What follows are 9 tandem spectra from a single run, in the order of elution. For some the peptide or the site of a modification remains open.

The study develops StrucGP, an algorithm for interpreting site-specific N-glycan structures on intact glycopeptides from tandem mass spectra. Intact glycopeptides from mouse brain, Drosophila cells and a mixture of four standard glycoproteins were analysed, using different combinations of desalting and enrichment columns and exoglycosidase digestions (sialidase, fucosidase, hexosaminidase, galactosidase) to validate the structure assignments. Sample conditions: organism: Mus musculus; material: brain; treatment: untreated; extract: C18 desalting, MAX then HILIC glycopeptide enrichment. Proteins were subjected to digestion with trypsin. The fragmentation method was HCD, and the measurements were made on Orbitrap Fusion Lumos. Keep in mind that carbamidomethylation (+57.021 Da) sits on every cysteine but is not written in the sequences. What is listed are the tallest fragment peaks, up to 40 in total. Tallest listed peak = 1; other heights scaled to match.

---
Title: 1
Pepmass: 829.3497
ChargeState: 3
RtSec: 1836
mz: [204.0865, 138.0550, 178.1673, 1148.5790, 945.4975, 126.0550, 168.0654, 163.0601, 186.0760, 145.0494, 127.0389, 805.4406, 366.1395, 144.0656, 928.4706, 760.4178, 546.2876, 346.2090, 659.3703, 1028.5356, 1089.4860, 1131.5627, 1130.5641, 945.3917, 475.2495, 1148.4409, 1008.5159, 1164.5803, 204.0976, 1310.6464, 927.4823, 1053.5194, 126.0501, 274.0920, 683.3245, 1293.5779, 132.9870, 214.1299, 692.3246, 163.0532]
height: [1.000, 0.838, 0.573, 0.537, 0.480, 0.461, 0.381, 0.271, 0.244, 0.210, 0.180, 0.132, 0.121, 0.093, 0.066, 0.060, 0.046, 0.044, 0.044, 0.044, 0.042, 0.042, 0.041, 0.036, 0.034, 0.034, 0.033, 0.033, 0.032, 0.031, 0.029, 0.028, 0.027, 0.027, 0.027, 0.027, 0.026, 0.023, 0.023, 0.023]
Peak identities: 346.2090 -> y3; 475.2495 -> y4; 546.2876 -> y5; 659.3703 -> y6; 760.4178 -> y7; 138.0550 -> HexNAc fragment oxonium; 144.0656 -> HexNAc fragment oxonium; 168.0654 -> HexNAc-2H2O oxonium; 186.0760 -> HexNAc-H2O oxonium; 204.0865 -> HexNAc oxonium; 366.1395 -> HexHexNAc oxonium; 945.4975 -> Y0; 1148.5790 -> Y1
Putative peptide: N[Glycan:HexNAc2Hex7]ATLAEQAK
Assignment confidence: 90%
Bond coverage: 5 of 8

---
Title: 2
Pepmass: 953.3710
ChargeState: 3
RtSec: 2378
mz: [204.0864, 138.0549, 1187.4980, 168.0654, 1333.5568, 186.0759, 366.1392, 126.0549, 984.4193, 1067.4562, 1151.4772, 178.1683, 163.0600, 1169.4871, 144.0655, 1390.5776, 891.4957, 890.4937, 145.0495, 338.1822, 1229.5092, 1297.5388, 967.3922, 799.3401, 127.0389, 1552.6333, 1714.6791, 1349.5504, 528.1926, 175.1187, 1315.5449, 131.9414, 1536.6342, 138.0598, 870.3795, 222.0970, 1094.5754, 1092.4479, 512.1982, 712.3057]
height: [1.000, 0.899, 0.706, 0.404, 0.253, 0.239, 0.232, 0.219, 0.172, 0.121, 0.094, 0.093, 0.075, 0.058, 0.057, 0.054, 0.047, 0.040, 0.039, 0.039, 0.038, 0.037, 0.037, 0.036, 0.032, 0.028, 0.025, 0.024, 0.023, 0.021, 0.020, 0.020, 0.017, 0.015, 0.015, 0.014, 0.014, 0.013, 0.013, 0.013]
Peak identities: 175.1187 -> y1; 338.1822 -> y2; 712.3057 -> y5; 799.3401 -> y6; 870.3795 -> y7; 138.0549 -> HexNAc fragment oxonium; 144.0655 -> HexNAc fragment oxonium; 168.0654 -> HexNAc-2H2O oxonium; 186.0759 -> HexNAc-H2O oxonium; 204.0864 -> HexNAc oxonium; 366.1392 -> HexHexNAc oxonium; 512.1982 -> HexHexNAcFuc oxonium; 528.1926 -> Hex2HexNAc oxonium; 984.4193 -> Y0; 1187.4980 -> Y1; 1333.5568 -> Y1+Fuc; 1390.5776 -> Y2; 1536.6342 -> Y2+Fuc; 1552.6333 -> Y3; 1714.6791 -> Y4
Putative peptide: NASNMEYR with an N-glycan of about 1874 Da, composition not settled
Assignment confidence: 90%

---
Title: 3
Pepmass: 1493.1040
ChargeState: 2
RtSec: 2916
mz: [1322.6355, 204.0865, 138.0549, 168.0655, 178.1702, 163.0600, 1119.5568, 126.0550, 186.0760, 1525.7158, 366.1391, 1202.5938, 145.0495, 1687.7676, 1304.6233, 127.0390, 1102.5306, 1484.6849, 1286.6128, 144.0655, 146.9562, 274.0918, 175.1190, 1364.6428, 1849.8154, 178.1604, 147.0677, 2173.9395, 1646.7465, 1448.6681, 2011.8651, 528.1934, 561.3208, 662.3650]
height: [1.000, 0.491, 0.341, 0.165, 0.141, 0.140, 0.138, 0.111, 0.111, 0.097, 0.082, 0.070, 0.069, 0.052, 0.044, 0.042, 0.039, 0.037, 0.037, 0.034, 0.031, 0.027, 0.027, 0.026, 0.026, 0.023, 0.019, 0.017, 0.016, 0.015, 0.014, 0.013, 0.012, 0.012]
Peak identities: none
Putative peptide: none found

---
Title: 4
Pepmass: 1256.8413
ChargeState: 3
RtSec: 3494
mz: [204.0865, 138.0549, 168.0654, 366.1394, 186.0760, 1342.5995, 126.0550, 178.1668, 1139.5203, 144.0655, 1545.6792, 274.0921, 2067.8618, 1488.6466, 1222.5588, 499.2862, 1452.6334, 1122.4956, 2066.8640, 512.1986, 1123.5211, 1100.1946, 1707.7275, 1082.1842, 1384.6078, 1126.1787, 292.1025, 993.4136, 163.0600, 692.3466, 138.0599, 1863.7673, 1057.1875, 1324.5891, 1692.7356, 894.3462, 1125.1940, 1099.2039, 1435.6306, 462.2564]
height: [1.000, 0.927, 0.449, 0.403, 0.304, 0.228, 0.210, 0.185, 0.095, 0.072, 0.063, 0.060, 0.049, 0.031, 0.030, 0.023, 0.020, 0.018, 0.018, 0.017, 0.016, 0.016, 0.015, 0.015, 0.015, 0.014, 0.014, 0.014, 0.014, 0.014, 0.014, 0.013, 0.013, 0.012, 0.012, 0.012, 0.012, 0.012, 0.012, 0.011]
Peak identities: 462.2564 -> y4; 692.3466 -> y6; 894.3462 -> b8; 993.4136 -> b9; 138.0549 -> HexNAc fragment oxonium; 144.0655 -> HexNAc fragment oxonium; 168.0654 -> HexNAc-2H2O oxonium; 186.0760 -> HexNAc-H2O oxonium; 204.0865 -> HexNAc oxonium; 366.1394 -> HexHexNAc oxonium; 512.1986 -> HexHexNAcFuc oxonium; 1139.5203 -> Y0; 1342.5995 -> Y1; 1488.6466 -> Y1+Fuc; 1545.6792 -> Y2; 1707.7275 -> Y3
Putative peptide: GENFTETDVK plus an N-glycan near 2629 Da; its composition is open
Assignment confidence: 90%

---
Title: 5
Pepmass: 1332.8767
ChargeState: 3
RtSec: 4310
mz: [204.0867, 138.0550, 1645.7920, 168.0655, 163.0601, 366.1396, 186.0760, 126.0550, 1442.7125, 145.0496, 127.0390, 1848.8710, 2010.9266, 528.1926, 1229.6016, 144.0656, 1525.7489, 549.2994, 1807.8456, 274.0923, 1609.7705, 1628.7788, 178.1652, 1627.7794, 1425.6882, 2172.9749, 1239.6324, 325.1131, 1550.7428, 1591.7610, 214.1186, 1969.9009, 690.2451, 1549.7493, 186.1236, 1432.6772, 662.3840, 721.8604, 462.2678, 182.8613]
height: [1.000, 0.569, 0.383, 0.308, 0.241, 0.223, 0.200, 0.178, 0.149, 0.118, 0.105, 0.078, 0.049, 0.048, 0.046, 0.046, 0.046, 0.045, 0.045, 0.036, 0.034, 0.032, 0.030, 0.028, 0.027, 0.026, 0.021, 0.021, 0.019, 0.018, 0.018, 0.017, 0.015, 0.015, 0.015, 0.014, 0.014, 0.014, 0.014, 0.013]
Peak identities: 462.2678 -> y4; 549.2994 -> y5; 662.3840 -> y6; 214.1186 -> b2; 186.1236 -> a2; 138.0550 -> HexNAc fragment oxonium; 144.0656 -> HexNAc fragment oxonium; 168.0655 -> HexNAc-2H2O oxonium; 186.0760 -> HexNAc-H2O oxonium; 204.0867 -> HexNAc oxonium; 274.0923 -> NeuAc-H2O oxonium; 366.1396 -> HexHexNAc oxonium; 528.1926 -> Hex2HexNAc oxonium; 721.8604 -> Y1++; 1239.6324 -> Y0; 1442.7125 -> Y1; 1645.7920 -> Y2; 1807.8456 -> Y3; 1969.9009 -> Y4
Putative peptide: NVSYNISSTVR plus an N-glycan near 2757 Da; its composition is open
Assignment confidence: 90%

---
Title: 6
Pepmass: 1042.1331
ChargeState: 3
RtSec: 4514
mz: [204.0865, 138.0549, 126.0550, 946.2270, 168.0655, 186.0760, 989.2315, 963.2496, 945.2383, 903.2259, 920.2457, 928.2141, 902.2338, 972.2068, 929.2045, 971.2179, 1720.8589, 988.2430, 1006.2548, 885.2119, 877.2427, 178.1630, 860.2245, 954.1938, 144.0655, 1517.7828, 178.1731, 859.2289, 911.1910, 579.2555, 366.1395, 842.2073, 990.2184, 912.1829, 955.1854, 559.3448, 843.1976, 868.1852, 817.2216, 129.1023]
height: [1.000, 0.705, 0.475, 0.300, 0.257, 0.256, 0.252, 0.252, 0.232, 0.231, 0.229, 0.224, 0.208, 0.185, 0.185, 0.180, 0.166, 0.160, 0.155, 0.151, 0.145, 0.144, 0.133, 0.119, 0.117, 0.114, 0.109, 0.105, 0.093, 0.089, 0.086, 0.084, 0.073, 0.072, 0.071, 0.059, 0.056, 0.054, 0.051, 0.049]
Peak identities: none
Putative peptide: unidentified

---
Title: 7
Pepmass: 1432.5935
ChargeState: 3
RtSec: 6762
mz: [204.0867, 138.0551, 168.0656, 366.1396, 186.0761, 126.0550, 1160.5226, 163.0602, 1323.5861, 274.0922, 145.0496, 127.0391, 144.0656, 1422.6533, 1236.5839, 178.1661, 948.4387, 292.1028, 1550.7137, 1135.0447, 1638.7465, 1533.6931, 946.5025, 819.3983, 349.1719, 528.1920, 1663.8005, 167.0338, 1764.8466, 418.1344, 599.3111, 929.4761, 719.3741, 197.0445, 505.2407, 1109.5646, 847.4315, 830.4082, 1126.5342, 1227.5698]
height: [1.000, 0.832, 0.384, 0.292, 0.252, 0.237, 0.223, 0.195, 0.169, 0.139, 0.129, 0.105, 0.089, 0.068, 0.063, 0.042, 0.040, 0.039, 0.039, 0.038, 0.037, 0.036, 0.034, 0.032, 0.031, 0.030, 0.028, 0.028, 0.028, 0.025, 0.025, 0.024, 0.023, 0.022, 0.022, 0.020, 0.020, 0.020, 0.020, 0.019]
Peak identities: 349.1719 -> y3; 599.3111 -> y5; 819.3983 -> y7; 948.4387 -> y8; 1160.5226 -> y10; 1323.5861 -> y11; 1422.6533 -> y12; 1550.7137 -> y13; 1663.8005 -> y14; 1764.8466 -> y15; 505.2407 -> b5; 719.3741 -> b7; 847.4315 -> b8; 946.5025 -> b9; 1109.5646 -> b10; 1533.6931 -> y13-NH3; 830.4082 -> b8-NH3; 929.4761 -> b9-NH3; 138.0551 -> HexNAc fragment oxonium; 144.0656 -> HexNAc fragment oxonium; 168.0656 -> HexNAc-2H2O oxonium; 186.0761 -> HexNAc-H2O oxonium; 204.0867 -> HexNAc oxonium; 366.1396 -> HexHexNAc oxonium; 528.1920 -> Hex2HexNAc oxonium; 1135.0447 -> Y0++; 1236.5839 -> Y1++
Putative peptide: AGVNYTLQVYPDEGYHISDK plus an N-glycan near 2027 Da; its composition is open
Assignment confidence: 90%

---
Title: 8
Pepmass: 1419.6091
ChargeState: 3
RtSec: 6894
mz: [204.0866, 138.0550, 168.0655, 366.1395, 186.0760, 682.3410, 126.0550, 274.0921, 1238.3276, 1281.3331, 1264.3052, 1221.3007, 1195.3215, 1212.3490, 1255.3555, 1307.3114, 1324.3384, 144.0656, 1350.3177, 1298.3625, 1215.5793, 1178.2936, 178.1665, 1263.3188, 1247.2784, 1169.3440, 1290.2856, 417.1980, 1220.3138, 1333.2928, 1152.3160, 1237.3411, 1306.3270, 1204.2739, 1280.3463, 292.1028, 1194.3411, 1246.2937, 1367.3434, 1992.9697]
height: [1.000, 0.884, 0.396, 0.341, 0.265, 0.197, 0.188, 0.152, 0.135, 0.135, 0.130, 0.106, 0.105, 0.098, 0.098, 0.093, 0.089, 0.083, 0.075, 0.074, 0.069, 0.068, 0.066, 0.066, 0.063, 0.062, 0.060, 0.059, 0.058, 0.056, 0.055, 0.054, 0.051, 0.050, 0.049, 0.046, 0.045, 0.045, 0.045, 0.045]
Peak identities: none
Putative peptide: none found

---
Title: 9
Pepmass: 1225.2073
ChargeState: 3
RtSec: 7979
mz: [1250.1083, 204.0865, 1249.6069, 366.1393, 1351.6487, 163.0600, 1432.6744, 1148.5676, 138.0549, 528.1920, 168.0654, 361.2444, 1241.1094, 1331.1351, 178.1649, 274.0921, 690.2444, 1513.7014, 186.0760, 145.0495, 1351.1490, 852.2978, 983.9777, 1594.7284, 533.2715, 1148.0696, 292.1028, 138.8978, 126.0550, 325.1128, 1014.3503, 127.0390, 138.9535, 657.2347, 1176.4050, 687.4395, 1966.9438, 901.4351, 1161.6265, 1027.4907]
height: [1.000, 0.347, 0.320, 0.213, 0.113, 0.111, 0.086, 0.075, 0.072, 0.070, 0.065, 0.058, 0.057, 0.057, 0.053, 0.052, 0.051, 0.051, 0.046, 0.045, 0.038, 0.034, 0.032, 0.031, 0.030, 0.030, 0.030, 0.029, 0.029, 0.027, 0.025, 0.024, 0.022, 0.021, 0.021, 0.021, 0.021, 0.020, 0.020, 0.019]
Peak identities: none
Putative peptide: no confident match